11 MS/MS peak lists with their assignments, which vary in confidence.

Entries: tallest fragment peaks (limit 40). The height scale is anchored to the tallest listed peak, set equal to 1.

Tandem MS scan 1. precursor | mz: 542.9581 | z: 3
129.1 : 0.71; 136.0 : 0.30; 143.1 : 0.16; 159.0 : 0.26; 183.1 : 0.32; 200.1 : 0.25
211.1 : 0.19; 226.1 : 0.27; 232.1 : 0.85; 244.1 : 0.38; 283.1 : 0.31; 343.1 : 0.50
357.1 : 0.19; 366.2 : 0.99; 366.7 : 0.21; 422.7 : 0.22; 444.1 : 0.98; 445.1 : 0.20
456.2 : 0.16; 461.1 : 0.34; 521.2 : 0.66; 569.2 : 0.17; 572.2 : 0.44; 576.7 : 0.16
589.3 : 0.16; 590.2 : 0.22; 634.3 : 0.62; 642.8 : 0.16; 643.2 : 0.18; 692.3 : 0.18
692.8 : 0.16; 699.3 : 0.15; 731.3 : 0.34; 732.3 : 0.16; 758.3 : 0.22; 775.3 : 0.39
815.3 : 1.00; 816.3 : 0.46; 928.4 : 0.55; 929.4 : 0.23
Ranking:
* DKVDQIIGWKPDGR (99%)
Formula: C72H115N21O22
Explained intensity: 53%
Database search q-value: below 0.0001
Organism: Trichodesmium erythraeum
Annotated peaks: imm W 159.0 | b2-18 226.1 | y2 232.1 | b2 244.1 | b3 343.1 | y4 444.1 | y4 isotope 445.1 | y9^2+ 521.2 | b5-17 569.2 | y5 572.2 | y11^2+ 643.2 | y12^2+ 692.3 | b6 699.3 | y6 758.3 | y7 815.3 | y7 isotope 816.3 | y8 928.4 | y8 isotope 929.4

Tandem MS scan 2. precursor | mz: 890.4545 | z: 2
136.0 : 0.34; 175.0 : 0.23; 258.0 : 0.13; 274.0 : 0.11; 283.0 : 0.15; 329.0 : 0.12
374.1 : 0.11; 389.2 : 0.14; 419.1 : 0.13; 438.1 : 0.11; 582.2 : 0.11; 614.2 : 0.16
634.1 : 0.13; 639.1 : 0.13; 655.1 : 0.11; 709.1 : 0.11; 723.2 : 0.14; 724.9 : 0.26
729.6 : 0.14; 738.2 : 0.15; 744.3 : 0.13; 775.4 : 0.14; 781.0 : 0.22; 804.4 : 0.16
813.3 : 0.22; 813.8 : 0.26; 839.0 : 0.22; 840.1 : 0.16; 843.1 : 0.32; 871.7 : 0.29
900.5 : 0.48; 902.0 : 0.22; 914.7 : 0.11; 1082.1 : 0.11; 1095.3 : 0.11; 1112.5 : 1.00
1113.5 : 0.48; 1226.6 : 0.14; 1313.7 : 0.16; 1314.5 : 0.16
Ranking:
* GVYFSNPDGVQNILTR (99%)
Formula: C79H122N22O25
Explained intensity: 42%
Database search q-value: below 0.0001
Annotated peaks: imm Y 136.0 | y1 175.0 | y2-18 258.0 | y3 389.2 | y6 744.3 | y8 900.5 | y10 1112.5 | y10 isotope 1113.5 | y11 1226.6 | y12 1313.7 | y12 isotope 1314.5

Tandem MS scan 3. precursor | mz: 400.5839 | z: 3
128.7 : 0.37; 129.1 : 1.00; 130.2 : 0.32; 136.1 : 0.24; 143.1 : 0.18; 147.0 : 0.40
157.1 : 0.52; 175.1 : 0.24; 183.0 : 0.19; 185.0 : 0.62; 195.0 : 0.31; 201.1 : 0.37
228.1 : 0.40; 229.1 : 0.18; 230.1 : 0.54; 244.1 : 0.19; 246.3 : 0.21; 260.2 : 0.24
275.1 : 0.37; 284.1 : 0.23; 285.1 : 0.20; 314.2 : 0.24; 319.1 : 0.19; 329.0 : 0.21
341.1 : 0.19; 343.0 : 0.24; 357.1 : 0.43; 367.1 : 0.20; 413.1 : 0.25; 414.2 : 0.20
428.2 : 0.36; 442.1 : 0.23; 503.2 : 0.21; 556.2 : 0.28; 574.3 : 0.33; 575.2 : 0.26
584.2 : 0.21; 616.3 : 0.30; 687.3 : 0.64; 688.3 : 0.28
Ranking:
* TQLAVIAEVKK (99%)
Formula: C54H98N14O16
Explained intensity: 28%
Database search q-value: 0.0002
Organism: Trichodesmium erythraeum
Annotated peaks: y1 147.0 | b2 or y6^3+ 230.1 | y2 275.1 | b3 343.0 | y10^3+ 367.1 | y4 503.2 | y5-18 556.2 | y5 574.3 | y6 687.3 | y6 isotope 688.3

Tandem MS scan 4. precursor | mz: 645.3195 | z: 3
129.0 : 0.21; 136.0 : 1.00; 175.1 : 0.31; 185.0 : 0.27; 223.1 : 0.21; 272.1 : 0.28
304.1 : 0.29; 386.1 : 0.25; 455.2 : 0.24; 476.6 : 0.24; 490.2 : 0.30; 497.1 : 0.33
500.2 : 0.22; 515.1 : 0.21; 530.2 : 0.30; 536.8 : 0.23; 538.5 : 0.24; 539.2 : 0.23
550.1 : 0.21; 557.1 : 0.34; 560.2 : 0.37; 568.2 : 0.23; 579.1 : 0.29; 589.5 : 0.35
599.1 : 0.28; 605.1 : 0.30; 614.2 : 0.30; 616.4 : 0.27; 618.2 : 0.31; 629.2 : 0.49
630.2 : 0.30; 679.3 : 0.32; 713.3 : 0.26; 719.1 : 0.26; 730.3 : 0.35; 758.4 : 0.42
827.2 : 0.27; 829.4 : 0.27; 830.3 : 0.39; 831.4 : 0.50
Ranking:
* RPIYLDC(cam)NATTPLDER (90%)
Formula: C82H132N24O28S
Explained intensity: 33%
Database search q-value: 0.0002
Organism: Trichodesmium erythraeum
Annotated peaks: imm Y 136.0 | y1 175.1 | y2 304.1 | y4-17 515.1 | b4 530.2 | y5 629.2 | y6-17 713.3 | y6 730.3 | b6 or b13^2+ 758.4 | y7 831.4

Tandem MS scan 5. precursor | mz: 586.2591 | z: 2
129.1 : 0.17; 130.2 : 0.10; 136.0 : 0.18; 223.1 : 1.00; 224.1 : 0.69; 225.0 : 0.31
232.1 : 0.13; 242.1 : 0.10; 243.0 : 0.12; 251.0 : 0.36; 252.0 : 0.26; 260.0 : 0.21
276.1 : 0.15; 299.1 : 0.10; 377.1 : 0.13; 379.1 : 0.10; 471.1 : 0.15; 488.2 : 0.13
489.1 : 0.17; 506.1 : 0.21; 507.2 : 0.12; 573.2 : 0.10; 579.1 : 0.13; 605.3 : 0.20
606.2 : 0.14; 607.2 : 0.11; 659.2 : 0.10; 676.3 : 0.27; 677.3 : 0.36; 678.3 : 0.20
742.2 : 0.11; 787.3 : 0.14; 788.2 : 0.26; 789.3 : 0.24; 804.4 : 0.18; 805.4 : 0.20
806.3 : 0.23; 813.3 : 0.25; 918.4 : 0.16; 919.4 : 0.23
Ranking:
* VC(cam)VAYDMEGK (90%)
Formula: C49H78N12O17S2
Explained intensity: 15%
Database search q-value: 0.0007
Organism: Trichodesmium erythraeum
Annotated peaks: y1-18 129.1 | imm Y 136.0 | a2 232.1 | b2-18 242.1 | b2 260.0 | y5 579.1 | y6 742.2 | y7 813.3

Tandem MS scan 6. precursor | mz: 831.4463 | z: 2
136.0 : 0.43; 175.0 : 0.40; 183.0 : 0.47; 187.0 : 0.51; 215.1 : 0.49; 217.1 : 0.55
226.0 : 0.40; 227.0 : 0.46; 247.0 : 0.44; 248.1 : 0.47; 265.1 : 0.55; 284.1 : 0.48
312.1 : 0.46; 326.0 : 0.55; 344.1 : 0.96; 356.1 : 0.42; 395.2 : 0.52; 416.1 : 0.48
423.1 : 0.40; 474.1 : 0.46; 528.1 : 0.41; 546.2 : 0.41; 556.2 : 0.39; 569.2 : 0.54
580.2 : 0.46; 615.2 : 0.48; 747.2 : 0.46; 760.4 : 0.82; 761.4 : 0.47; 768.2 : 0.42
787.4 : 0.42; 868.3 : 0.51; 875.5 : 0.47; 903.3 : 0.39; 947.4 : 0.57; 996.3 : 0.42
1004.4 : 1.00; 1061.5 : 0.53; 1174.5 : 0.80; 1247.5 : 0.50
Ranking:
* MIVAWNSLMISGLAR (99%)
Formula: C74H124N20O19S2
Explained intensity: 26%
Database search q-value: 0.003
Organism: Trichodesmium erythraeum
Annotated peaks: y1 175.0 | a2 217.1 | b2-18 227.0 | b3 344.1 | y4 416.1 | y9^2+ 474.1 | y7 747.2 | y9 947.4 | y10 1061.5 | y11 1247.5

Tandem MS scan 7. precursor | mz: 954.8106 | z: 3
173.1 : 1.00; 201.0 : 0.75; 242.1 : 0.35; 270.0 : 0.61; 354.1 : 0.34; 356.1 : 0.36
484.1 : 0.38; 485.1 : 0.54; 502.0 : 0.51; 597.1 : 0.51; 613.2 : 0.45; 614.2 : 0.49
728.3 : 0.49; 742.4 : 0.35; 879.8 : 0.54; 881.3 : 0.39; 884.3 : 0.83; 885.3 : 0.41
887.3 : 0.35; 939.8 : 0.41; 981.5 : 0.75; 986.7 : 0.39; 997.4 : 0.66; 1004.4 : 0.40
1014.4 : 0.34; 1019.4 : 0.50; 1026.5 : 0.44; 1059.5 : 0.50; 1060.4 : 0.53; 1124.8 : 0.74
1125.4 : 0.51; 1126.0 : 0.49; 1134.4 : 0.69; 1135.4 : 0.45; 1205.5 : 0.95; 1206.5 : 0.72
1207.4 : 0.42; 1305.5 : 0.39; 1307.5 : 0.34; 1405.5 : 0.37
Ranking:
* SLVDSLLQEEDIDTVAHLAAESHVDR (99%)
Formula: C121H196N34O46
Explained intensity: 54%
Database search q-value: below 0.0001
Organism: Trichodesmium erythraeum
Annotated peaks: a2 173.1 | b2 201.0 | b5-18 484.1 | b5 502.0 | y5 613.2 | b7 728.3 | y6 742.4 | y8 884.3 | y8 isotope 885.3 | y17^2+ 939.8 | y9 997.4 | y18^2+ 1004.4 | y20^2+ 1124.8 | b21^2+ 1125.4 | y10 1134.4 | y10 isotope 1135.4 | y11 1205.5 | y11 isotope 1206.5 | y13 1405.5

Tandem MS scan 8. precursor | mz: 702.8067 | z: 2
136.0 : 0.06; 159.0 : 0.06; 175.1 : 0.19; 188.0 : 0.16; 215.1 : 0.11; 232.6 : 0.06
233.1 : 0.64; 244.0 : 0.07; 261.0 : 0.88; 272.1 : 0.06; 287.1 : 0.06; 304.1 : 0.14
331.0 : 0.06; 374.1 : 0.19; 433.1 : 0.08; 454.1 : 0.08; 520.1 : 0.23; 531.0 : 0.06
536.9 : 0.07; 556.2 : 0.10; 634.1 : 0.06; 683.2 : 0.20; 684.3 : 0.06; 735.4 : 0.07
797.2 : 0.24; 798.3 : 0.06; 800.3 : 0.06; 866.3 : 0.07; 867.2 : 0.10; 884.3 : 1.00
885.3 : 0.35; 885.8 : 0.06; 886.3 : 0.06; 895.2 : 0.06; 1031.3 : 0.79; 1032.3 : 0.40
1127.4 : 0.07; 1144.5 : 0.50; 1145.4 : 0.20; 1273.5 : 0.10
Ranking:
* MELFSNYSEER (99%)
Formula: C60H89N15O22S
Explained intensity: 81%
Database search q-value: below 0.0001
Organism: Trichodesmium erythraeum
Annotated peaks: imm Y 136.0 | y1 175.1 | a2 233.1 | b2-17 244.0 | b2 261.0 | y2-17 287.1 | y2 304.1 | b3 374.1 | y3 433.1 | y4 520.1 | y5 683.2 | y5 isotope 684.3 | y6 797.2 | y6 isotope 798.3 | y7-18 866.3 | y7-17 or b7-18 867.2 | y7 884.3 | y8 1031.3 | y8 isotope 1032.3 | y9-17 1127.4 | y9 1144.5 | y9 isotope 1145.4 | y10 1273.5

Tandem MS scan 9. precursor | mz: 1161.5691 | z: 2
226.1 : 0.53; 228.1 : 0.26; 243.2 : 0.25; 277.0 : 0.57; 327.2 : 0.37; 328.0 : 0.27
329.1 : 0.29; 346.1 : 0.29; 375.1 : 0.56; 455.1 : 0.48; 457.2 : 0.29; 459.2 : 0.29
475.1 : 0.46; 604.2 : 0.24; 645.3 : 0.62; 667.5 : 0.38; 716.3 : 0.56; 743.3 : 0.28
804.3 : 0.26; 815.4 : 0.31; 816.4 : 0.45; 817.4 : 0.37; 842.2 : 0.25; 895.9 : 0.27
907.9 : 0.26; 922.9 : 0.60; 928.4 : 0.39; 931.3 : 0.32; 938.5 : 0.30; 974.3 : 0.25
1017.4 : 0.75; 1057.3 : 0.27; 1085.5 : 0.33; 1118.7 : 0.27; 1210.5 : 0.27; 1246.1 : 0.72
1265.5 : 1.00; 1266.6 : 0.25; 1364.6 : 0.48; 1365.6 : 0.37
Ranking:
* VQM(ox)EPQTQVTFSDVAGIEQAK (99%)
Formula: C99H160N26O36S
Explained intensity: 45%
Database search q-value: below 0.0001
Organism: Trichodesmium erythraeum
Annotated peaks: b2 228.1 | y3-17 329.1 | y3 346.1 | b3 375.1 | y4-18 457.2 | y4 475.1 | y6 645.3 | y7 716.3 | y8 815.4 | y18^2+ 974.3 | y10 1017.4 | b9 1057.3 | y12 1265.5 | y12 isotope 1266.6 | y13 1364.6 | y13 isotope 1365.6

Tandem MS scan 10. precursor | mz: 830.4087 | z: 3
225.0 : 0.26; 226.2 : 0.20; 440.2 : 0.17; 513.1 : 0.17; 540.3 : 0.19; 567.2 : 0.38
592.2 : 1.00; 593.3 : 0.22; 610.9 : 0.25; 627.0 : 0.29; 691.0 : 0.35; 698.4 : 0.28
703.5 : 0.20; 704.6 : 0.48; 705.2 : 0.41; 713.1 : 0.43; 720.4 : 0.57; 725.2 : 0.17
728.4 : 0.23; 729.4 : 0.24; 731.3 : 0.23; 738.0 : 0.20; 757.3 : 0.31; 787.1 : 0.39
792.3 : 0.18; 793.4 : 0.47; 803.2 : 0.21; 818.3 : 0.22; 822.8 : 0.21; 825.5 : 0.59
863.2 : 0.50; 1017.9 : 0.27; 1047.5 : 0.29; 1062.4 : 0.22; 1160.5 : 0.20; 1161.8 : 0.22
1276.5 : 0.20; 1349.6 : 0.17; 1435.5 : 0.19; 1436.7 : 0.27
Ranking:
* SQNKPTVETEVSQENLISESNR (60%)
Annotated peaks: b4-18 440.2 | y5 592.2 | y5 isotope 593.3 | y6 705.2 | y14^2+ 803.2 | y7 818.3 | y11 1276.5

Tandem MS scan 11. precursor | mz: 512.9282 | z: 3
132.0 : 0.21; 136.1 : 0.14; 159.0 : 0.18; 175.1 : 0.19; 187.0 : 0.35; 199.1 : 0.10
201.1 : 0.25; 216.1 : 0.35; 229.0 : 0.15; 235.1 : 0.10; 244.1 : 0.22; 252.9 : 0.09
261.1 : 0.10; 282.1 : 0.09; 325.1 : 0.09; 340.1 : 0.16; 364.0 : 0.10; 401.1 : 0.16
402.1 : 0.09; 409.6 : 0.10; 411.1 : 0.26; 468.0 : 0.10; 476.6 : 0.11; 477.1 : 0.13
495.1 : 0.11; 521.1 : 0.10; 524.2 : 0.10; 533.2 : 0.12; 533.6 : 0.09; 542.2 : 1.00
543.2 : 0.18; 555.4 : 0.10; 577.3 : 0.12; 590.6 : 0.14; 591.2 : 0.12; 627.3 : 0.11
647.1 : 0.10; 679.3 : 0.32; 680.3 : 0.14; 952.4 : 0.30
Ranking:
* GWLDISWHPQAAR (99%)
Formula: C71H101N21O18
Explained intensity: 49%
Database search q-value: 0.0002
Organism: Trichodesmium erythraeum
Annotated peaks: imm W 159.0 | y1 175.1 | a2 216.1 | b2 244.1 | y6^2+ or b3-17 340.1 | y8^2+ 476.6 | y9^2+ 533.2 | y5 542.2 | y5 isotope 543.2 | y10^2+ 590.6 | y6 679.3 | y6 isotope 680.3 | y8 952.4

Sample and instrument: The sample analysed here came from Trichodesmium erythraeum IMS101. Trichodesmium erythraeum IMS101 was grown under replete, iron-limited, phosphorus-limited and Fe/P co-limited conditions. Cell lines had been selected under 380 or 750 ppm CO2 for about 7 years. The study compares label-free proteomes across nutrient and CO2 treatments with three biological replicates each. Recorded for this sample: strain: IMS101. Proteins were cut into peptides with trypsin. Recorded on Orbitrap Fusion. MS2 resolution: low (0.5 m/z tolerance).